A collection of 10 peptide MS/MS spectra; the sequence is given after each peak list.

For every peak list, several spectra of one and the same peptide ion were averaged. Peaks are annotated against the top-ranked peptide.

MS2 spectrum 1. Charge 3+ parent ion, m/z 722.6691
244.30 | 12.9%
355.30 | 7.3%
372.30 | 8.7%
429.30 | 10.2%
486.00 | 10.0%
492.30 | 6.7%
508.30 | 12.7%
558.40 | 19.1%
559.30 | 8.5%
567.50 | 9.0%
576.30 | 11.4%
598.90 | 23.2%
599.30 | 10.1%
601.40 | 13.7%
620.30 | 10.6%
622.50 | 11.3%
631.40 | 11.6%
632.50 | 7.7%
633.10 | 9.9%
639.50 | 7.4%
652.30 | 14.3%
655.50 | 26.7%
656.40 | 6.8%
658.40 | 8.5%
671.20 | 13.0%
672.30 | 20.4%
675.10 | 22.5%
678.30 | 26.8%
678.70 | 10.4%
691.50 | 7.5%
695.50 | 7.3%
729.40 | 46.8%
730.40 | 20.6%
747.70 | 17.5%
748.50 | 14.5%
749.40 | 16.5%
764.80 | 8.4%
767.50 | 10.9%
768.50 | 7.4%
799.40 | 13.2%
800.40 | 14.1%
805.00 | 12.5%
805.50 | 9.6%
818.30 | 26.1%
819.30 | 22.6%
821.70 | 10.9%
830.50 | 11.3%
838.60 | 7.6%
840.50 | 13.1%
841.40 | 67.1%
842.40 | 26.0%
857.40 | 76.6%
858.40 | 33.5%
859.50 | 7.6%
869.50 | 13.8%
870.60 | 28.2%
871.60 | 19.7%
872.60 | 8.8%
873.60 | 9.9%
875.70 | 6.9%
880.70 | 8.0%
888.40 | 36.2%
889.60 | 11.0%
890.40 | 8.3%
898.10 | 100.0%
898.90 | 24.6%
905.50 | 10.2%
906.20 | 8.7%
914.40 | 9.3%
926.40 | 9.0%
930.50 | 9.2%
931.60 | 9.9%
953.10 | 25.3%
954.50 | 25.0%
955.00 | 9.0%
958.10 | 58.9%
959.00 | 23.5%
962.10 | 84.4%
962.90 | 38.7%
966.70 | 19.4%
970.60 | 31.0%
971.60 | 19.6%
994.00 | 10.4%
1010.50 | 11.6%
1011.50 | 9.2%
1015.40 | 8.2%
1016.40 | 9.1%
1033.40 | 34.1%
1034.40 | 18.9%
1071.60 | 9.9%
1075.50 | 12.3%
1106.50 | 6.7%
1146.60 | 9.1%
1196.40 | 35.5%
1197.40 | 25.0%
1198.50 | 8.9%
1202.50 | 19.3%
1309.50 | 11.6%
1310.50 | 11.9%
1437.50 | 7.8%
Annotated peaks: 898.10 = b15^2, 962.10 = b16^2, 857.40 = y7, 729.40 = y6, 1196.40 = b10, 1033.40 = b9, 858.40 = y7 isotope, 970.60 = y8, 655.50 = b11^2, 818.30 = b7, 1197.40 = b10 isotope, 598.90 = b10^2, 675.10 = y11^2, 730.40 = y6 isotope, 672.30 = y5, 971.60 = y8 isotope, 966.70 = y16^2, 1034.40 = b9 isotope, 671.20 = b6, 508.30 = b9-18^2 or b5, 805.00 = b14^2, 1310.50 = b11 isotope, 1309.50 = b11, 1010.50 = b17^2, 631.40 = y10^2, 429.30 = y7^2, 567.50 = y9^2, 372.30 = y3, 1015.40 = b9-18, 1437.50 = b12, 355.30 = y3-17
Putative peptide: YASGEYFSQYLQGNWQPK, confident
Chemical formula: C101H136N24O30
Matched intensity: 44%
Backbone bonds with an ion: 13 of 17

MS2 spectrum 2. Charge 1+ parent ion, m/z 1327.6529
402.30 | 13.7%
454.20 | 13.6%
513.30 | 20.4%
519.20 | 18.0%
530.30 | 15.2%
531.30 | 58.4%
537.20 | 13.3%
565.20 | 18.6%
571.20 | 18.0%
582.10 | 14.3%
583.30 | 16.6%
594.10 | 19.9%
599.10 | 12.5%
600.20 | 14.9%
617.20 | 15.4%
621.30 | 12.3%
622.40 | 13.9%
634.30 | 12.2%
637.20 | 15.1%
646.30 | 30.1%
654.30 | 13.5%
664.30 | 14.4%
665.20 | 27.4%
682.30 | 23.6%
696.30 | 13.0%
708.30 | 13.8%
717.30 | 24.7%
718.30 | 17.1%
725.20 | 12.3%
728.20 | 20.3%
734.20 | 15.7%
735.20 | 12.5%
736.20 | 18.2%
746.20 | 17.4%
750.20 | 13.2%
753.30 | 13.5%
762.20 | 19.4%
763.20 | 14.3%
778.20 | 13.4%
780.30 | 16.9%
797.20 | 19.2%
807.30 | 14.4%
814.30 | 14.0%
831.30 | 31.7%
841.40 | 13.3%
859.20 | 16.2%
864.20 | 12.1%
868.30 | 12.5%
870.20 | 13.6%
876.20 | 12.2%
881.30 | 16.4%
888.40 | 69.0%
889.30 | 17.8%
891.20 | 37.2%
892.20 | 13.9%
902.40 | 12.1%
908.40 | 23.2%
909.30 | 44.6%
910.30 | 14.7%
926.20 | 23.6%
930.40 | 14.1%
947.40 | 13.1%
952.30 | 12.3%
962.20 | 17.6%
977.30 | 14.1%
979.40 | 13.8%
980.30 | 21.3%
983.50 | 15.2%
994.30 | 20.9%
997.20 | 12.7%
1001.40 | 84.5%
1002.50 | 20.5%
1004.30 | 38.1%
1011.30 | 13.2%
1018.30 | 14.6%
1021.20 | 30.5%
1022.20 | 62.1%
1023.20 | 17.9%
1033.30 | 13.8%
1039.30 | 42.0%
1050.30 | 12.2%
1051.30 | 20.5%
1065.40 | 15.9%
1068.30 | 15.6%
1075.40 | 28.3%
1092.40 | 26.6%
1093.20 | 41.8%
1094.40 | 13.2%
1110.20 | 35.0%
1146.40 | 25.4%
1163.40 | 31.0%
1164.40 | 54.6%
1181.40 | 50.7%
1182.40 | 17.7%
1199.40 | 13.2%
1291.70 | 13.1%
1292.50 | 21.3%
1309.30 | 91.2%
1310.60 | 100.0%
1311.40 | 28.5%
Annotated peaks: 1001.40 = y10, 888.40 = y9, 531.30 = y5, 1164.40 = y11, 1181.40 = b11, 1039.30 = b9, 1110.20 = b10, 831.30 = y8, 1163.40 = b11-18, 1021.20 = b9-18, 646.30 = y6, 1092.40 = b10-18, 717.30 = y7, 926.20 = b8, 682.30 = b6, 1002.50 = y10 isotope, 797.20 = b7, 889.30 = y9 isotope, 1182.40 = b11 isotope
Putative peptide: YYLGNADEIAAK, confident
Chemical formula: C60H90N14O20
Matched intensity: 30%
Backbone bonds with an ion: 11 of 11

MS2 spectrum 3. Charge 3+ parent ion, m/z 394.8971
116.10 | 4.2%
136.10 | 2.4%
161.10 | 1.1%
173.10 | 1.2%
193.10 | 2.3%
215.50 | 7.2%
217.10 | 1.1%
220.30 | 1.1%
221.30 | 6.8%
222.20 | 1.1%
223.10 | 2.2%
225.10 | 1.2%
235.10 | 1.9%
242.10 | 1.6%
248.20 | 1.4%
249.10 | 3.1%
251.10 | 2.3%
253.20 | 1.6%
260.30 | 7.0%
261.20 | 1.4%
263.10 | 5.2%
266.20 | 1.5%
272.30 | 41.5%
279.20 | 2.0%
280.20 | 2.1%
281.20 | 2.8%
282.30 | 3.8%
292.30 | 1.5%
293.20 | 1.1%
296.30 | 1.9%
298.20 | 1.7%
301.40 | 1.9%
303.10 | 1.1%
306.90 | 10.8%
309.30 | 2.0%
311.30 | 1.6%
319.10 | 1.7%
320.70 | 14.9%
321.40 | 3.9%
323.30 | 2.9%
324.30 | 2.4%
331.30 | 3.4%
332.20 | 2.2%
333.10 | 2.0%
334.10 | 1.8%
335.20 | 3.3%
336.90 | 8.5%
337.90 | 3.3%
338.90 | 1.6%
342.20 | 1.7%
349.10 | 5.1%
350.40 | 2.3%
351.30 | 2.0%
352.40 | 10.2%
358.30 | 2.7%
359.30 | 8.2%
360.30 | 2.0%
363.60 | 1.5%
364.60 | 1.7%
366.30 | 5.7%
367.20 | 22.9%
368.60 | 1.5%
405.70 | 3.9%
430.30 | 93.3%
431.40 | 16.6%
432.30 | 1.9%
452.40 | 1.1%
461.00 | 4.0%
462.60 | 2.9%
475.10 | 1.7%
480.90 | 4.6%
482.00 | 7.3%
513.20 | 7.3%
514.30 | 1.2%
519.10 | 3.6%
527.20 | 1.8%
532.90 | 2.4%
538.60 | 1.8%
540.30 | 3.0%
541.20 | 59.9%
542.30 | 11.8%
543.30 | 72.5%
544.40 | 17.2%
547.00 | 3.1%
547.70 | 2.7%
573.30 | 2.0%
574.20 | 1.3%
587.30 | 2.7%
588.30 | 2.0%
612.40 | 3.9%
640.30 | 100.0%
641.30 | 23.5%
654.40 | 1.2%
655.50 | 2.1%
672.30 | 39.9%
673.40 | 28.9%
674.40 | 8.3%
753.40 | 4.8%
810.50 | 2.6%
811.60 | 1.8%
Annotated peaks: 640.30 = b5, 430.30 = y4, 543.30 = y5, 541.20 = b4, 272.30 = y5^2, 641.30 = b5 isotope, 544.40 = y5 isotope, 431.40 = y4 isotope, 320.70 = b5^2, 542.30 = b4 isotope, 260.30 = y2, 263.10 = b2, 753.40 = b6, 405.70 = b7^2, 810.50 = b7
Putative peptide: YVDYVLGILK, confident
Chemical formula: C58H91N11O15
Matched intensity: 59%
Backbone bonds with an ion: 6 of 9

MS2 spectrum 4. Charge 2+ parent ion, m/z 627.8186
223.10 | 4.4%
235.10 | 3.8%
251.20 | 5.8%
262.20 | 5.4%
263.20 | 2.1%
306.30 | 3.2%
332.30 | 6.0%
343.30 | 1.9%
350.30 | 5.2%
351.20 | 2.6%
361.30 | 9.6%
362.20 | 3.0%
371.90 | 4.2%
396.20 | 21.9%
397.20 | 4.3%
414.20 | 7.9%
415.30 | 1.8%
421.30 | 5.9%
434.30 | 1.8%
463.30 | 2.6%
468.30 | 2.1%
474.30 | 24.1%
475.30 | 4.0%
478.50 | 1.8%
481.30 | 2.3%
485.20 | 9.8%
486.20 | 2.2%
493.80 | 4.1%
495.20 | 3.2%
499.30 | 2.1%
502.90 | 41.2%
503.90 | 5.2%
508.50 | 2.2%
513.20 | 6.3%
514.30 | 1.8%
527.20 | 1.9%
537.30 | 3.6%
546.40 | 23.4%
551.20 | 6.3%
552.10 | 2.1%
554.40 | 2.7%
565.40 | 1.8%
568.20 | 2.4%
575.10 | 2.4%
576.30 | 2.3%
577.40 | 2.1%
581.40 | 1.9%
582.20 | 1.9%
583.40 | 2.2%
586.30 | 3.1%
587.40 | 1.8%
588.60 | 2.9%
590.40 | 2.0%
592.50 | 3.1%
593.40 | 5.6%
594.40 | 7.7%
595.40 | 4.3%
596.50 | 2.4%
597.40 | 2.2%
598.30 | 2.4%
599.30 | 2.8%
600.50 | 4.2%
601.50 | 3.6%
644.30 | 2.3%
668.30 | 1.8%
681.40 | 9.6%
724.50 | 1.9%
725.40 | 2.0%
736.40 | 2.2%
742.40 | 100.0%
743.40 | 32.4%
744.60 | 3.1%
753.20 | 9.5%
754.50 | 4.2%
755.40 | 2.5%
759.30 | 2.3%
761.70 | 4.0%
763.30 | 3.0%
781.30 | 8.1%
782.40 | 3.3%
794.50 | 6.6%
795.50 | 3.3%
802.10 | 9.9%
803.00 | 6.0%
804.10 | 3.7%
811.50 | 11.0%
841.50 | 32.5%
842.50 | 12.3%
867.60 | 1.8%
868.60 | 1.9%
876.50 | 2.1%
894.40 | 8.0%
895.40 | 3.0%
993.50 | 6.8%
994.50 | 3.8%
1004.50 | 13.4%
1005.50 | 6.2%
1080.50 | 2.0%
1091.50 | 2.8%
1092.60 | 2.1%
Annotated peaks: 742.40 = y6, 502.90 = y8^2, 841.50 = y7, 743.40 = y6 isotope, 474.30 = y4, 546.40 = y9^2, 396.20 = b3-18, 1004.50 = y8, 842.50 = y7 isotope, 485.20 = a4, 361.30 = y3, 781.30 = b6, 894.40 = b7, 414.20 = b3, 993.50 = b8, 513.20 = b4, 1005.50 = y8 isotope, 251.20 = b2, 593.40 = y5-18, 262.20 = y2, 223.10 = a2, 397.20 = b3-18 isotope, 475.30 = y4 isotope, 994.50 = b8 isotope, 782.40 = b6 isotope, 495.20 = b4-18, 763.30 = b6-18, 362.20 = y3 isotope, 895.40 = b7 isotope, 1091.50 = y9, 644.30 = b5, 876.50 = b7-18, 1092.60 = y9 isotope, 725.40 = y6-17, 1080.50 = b9, 514.30 = b4 isotope, 415.30 = b3 isotope
Putative peptide: YSYVMHLVSR, confident
Chemical formula: C57H87N15O15S
Matched intensity: 66%
Backbone bonds with an ion: 9 of 9

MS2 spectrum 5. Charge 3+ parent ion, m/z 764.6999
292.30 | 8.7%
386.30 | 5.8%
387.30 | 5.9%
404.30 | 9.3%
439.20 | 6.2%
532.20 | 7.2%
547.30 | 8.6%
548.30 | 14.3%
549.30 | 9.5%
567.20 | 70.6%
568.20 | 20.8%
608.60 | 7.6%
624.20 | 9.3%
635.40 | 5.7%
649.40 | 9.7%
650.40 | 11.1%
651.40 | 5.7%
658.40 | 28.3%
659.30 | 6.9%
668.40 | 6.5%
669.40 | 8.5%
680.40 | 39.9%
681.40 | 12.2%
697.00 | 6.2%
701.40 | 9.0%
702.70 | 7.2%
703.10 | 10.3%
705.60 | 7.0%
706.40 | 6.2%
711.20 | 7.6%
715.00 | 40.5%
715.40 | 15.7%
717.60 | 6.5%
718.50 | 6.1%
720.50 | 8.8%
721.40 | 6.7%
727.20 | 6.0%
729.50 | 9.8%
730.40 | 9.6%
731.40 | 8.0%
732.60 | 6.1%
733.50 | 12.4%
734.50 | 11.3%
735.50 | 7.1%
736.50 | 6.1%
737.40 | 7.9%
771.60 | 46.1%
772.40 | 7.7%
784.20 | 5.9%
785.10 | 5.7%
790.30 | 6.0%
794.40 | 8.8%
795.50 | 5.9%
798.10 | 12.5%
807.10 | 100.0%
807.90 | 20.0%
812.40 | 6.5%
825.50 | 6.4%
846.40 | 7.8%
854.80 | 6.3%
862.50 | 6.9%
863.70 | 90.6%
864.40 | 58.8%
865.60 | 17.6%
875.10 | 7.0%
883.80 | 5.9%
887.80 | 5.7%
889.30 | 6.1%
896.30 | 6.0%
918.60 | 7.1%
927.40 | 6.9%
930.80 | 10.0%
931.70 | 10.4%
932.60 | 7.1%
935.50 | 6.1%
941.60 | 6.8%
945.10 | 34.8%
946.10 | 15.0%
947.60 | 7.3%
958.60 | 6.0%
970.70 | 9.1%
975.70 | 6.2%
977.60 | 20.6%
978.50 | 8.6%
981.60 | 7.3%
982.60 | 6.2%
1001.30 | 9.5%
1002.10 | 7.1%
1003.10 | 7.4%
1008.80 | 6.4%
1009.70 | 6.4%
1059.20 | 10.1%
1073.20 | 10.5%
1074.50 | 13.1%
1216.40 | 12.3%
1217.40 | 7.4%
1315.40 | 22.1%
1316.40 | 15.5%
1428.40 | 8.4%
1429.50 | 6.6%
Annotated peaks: 807.10 = b14^2, 863.70 = y15^2 or b15^2, 567.20 = y4 or b4, 864.40 = y7, 771.60 = b13^2, 715.00 = b12^2, 680.40 = y5, 945.10 = b16^2, 658.40 = b11^2, 1315.40 = b11, 977.60 = y8, 865.60 = y7 isotope, 1316.40 = b11 isotope, 1216.40 = b10, 681.40 = y5 isotope, 649.40 = b11-18^2, 1001.30 = y17^2, 404.30 = y3, 978.50 = y8 isotope, 846.40 = y7-18, 1217.40 = b10 isotope, 812.40 = b7, 668.40 = b5, 439.20 = b3
Putative peptide: YQFQTGSDC(+57.02)EVILALYQEK, confident
Chemical formula: C102H154N24O34S
Matched intensity: 52%
Backbone bonds with an ion: 10 of 18

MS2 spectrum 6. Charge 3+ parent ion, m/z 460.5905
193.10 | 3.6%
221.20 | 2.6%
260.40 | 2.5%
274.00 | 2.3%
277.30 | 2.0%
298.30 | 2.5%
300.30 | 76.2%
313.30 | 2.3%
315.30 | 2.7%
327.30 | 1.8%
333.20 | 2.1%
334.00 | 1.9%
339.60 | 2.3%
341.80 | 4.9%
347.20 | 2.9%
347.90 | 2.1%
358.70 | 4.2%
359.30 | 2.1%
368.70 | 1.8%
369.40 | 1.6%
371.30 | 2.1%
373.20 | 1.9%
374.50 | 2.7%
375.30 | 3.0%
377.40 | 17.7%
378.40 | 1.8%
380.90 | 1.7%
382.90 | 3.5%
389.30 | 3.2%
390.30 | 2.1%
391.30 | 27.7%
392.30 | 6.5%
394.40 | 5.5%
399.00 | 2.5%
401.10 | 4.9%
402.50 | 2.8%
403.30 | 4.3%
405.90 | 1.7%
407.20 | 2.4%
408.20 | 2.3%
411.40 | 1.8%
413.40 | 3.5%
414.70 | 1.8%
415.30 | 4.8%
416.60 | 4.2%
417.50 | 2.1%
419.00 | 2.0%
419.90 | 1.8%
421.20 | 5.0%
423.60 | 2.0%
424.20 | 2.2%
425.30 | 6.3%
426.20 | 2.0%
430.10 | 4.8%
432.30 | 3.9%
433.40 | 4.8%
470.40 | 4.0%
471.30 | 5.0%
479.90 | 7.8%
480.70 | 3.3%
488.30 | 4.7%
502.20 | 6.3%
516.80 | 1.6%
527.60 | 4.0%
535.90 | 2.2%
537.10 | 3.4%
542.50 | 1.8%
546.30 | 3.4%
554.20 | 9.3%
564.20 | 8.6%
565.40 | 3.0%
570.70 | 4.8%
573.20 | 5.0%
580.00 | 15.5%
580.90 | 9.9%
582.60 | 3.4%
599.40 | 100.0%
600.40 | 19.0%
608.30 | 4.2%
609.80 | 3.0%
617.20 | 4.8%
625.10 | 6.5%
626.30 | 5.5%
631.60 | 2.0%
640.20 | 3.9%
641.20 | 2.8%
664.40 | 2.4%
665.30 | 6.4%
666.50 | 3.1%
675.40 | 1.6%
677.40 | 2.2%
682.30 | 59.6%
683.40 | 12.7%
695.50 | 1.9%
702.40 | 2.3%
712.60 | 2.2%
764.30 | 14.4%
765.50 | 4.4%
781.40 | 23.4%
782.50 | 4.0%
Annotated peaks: 599.40 = y5, 300.30 = y5^2, 682.30 = b6, 391.30 = b7^2, 781.40 = b7, 600.40 = y5 isotope, 764.30 = b7-17, 683.40 = b6 isotope, 554.20 = b4, 502.20 = y4, 782.50 = b7 isotope, 389.30 = y3
Putative peptide: YYLNAGVPIEIK, confident
Chemical formula: C66H102N14O18
Matched intensity: 53%
Backbone bonds with an ion: 5 of 11

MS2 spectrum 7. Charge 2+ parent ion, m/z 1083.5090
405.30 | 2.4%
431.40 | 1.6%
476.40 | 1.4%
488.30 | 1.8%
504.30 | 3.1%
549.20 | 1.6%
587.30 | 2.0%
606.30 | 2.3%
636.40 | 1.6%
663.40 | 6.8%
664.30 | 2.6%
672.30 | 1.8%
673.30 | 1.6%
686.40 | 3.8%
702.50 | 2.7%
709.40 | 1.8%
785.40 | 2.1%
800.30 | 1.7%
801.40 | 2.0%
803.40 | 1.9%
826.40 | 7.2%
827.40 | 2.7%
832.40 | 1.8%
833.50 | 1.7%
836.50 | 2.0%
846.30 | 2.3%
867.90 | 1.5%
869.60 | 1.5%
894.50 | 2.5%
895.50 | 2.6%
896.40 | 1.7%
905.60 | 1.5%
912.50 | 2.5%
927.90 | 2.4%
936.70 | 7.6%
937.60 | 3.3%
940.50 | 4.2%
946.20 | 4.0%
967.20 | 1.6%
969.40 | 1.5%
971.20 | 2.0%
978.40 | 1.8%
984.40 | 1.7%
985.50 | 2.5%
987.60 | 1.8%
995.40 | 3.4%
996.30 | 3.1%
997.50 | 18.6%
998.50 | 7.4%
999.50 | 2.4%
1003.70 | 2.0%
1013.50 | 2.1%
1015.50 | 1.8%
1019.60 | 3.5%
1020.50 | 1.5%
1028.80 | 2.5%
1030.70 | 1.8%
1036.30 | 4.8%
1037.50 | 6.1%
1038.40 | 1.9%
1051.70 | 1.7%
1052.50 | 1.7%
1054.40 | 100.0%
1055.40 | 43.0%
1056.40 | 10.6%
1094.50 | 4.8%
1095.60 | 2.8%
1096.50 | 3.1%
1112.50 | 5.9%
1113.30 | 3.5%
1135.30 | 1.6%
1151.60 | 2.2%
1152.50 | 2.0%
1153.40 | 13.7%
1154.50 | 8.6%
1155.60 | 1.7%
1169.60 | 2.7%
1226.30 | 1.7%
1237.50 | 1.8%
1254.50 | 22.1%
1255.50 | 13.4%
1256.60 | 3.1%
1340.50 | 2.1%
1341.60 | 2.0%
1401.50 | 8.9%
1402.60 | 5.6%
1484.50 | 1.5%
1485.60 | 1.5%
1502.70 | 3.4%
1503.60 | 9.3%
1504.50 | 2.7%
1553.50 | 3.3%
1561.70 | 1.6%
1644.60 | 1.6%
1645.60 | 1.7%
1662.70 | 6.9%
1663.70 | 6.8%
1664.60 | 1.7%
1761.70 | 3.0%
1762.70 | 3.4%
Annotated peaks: 1054.40 = y10, 1055.40 = y10 isotope, 1254.50 = y12, 997.50 = y9, 1153.40 = y11, 1255.50 = y12 isotope, 1503.60 = b13, 1401.50 = y13, 1154.50 = y11 isotope, 998.50 = y9 isotope, 826.40 = y7, 1662.70 = y15, 663.40 = y6, 1663.70 = y15 isotope, 1037.50 = y10-17, 1112.50 = b9, 1402.60 = y13 isotope, 1036.30 = y10-18, 1094.50 = b9-18, 940.50 = y8, 1113.30 = b9 isotope, 1762.70 = y16 isotope, 1502.70 = y14, 995.40 = b8-18, 504.30 = b4, 1761.70 = y16, 1504.50 = b13 isotope, 1169.60 = b10, 827.40 = y7 isotope, 895.50 = b7-17, 912.50 = b7, 985.50 = a8, 894.50 = b7-18, 405.30 = b3, 606.30 = y5, 1151.60 = b10-18, 1013.50 = b8, 1340.50 = b12, 1341.60 = b12 isotope, 1038.40 = y10-17 isotope, 896.40 = b7-17 isotope
Putative peptide: YIQVC(+57.02)TFTVGGNYGGTC(+57.02)LR, confident
Chemical formula: C94H144N26O29S2
Matched intensity: 73%
Backbone bonds with an ion: 12 of 18

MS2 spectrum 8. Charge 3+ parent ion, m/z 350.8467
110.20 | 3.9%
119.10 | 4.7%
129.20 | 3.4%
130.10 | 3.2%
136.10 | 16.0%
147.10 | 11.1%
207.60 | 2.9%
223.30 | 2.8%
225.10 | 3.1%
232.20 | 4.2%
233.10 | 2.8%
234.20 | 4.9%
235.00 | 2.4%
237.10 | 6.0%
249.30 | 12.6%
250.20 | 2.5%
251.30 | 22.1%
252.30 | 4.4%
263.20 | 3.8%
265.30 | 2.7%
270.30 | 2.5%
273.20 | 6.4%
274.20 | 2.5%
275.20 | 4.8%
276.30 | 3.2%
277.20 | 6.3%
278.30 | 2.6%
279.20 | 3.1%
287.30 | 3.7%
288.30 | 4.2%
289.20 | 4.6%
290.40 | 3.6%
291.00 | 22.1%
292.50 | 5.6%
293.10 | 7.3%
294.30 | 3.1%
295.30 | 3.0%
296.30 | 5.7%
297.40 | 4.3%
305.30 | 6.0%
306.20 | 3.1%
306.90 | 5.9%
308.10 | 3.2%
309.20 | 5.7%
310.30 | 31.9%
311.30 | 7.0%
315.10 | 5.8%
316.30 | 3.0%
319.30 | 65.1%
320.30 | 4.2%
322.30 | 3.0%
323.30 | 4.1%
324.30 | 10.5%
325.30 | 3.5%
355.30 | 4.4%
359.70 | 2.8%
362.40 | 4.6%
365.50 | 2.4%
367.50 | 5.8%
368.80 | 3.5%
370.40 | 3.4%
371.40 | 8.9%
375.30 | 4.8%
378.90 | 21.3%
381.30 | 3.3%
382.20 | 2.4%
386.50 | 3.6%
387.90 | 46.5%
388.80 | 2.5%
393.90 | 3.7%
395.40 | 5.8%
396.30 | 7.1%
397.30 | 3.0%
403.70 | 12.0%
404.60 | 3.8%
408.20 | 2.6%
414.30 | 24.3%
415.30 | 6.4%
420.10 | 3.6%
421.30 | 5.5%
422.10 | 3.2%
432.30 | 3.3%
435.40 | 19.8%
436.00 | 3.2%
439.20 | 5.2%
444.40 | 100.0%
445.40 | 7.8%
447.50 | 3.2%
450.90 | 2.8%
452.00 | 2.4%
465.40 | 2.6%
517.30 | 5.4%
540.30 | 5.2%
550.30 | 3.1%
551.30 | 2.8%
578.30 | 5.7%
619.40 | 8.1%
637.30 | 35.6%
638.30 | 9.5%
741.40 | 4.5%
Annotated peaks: 444.40 = y7^2, 319.30 = y5^2, 387.90 = y6^2, 637.30 = y5, 310.30 = y2, 414.30 = b3, 378.90 = y6-18^2, 435.40 = y7-18^2, 136.10 = imm(Y), 249.30 = a2, 147.10 = y1, 638.30 = y5 isotope, 371.40 = b6^2, 619.40 = y5-18, 415.30 = b3 isotope, 277.20 = b2, 439.20 = y3, 540.30 = y4, 741.40 = b6, 110.20 = imm(H)
Putative peptide: YLHPTEYK, confident
Chemical formula: C50H71N11O14
Matched intensity: 55%
Backbone bonds with an ion: 7 of 7

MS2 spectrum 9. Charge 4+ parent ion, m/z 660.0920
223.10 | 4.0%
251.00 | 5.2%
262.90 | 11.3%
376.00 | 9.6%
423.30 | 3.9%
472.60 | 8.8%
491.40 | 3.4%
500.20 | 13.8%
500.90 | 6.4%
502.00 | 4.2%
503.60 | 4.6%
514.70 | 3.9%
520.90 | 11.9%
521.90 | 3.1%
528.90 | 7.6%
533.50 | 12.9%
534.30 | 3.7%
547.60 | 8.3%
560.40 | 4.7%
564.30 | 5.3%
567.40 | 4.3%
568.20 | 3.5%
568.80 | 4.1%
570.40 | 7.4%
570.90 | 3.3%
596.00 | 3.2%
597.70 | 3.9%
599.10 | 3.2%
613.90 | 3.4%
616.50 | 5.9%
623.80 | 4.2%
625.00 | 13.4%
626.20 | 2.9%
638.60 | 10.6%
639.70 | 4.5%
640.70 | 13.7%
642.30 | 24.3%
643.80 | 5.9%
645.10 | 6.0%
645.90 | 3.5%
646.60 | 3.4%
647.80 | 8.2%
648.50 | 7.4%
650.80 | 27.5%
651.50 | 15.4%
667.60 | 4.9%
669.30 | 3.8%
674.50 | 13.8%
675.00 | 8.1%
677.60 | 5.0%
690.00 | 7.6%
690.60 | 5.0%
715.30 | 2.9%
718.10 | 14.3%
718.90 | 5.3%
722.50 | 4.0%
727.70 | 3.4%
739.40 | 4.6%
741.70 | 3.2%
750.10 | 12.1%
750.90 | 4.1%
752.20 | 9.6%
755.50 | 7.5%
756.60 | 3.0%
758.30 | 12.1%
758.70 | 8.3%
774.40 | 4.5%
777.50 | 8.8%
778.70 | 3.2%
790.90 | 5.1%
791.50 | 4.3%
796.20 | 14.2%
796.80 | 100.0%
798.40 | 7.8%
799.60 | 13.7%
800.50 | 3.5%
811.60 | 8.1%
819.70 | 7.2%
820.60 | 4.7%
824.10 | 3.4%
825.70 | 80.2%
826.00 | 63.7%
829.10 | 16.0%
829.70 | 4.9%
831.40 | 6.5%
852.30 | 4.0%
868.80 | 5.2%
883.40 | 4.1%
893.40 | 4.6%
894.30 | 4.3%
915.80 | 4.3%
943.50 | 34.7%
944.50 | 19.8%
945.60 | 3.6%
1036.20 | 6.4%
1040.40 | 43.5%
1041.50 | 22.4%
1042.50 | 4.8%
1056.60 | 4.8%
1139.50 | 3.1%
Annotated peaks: 796.80 = y22^3, 825.70 = y23^3, 1040.40 = y9, 943.50 = y8, 1041.50 = y9 isotope, 944.50 = y8 isotope, 796.20 = y7, 500.20 = b14^3, 799.60 = b15^2, 625.00 = b12^2, 533.50 = b15^3, 758.30 = y21^3, 750.10 = b14^2, 520.90 = y9^2, 752.20 = y13^2 or y21-18^3, 251.00 = b2, 567.40 = y5, 223.10 = a2, 852.30 = b8, 1139.50 = y10
Putative peptide: YSDGFGPKPADIIHVPFNDLHAVK, confident
Chemical formula: C123H181N31O34
Matched intensity: 43%
Backbone bonds with an ion: 10 of 23

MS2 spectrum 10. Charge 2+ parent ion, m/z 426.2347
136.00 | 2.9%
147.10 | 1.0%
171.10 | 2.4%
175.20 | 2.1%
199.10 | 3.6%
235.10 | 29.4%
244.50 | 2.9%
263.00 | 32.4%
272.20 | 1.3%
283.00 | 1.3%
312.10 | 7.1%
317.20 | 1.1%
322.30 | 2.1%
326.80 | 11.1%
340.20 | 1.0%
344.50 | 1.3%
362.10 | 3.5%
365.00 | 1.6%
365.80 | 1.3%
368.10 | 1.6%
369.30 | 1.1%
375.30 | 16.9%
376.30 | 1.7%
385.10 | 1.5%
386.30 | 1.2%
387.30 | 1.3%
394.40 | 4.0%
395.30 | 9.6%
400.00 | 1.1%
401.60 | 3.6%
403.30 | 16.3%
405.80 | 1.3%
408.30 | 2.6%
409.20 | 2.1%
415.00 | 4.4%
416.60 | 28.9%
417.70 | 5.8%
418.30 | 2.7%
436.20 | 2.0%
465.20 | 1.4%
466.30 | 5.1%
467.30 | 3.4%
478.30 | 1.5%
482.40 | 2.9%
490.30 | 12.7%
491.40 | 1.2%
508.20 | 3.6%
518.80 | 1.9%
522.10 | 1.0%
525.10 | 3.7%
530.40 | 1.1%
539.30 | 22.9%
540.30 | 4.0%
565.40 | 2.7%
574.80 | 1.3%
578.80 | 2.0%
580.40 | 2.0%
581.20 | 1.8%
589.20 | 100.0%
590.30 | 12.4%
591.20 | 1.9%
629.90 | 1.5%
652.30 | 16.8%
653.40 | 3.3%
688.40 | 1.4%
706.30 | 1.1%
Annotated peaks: 589.20 = y5, 263.00 = b2, 235.10 = a2, 375.30 = y3, 490.30 = y4, 590.30 = y5 isotope, 362.10 = b3, 376.30 = y3 isotope, 491.40 = y4 isotope
Putative peptide: YVVDSLR, probable
Chemical formula: C38H62N10O12
Matched intensity: 49%
Backbone bonds with an ion: 3 of 6

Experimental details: Taxonomy: Escherichia coli. These are CID spectra. Fragments were measured at unit resolution, so match them within 0.5 m/z.